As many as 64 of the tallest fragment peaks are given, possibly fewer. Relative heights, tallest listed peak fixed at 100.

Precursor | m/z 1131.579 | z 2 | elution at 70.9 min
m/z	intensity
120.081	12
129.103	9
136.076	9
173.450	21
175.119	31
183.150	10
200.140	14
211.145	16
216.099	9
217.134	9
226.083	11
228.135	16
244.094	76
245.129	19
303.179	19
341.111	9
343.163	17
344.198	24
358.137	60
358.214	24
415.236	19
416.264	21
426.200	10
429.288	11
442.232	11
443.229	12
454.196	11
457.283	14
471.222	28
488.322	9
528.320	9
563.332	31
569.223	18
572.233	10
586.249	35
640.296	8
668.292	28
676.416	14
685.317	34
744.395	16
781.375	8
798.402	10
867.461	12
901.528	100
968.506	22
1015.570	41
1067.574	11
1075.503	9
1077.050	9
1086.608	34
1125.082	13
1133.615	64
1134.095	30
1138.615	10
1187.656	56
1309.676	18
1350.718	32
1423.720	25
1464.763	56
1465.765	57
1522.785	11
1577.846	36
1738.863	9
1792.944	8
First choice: NENIDVINYTANPQLFIQR [near certain]
PTMs: none
Molecular formula: C100H156N28O32
Calculated mass: 2261.1440 Da
Backbone bonds with an ion: 16 of 18
Neutral mass: 2261.143 Da
Ions assigned:
901.528	y7
244.094	b2
358.137	b3
1465.765	y12+i
1187.656	y10
1464.763	y12
1015.570	y8
1577.846	y13
586.249	b5
1086.608	y9
685.317	b6
1350.718	y11
175.119	y1
563.332	y4
668.292	b6-NH3
471.222	b4
416.264	y3
303.179	y2
569.223	b5-NH3
343.163	int(NID)
228.135	int(NI)
676.416	y5
200.140	int(NI-CO)
443.229	a4
120.081	imm. F
442.232	int(NIDV)
226.083	b2-H2O
454.196	b4-NH3
798.402	b7
341.111	b3-NH3
1075.503	b9
136.076	imm. Y
216.099	a2
781.375	b7-NH3

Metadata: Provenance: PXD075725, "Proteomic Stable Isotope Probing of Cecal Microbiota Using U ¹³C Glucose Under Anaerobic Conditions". Conditions of this sample: organism: mouse cecal microbiota; treatment: 100% U-13C glucose labelling; medium: deoxygenated M9 medium with 0.3 g/L sodium thioglycolate; setting: anaerobic incubation. The protease here was trypsin. Tandem mass spectra were obtained on Orbitrap Fusion Lumos by means of HCD fragmentation.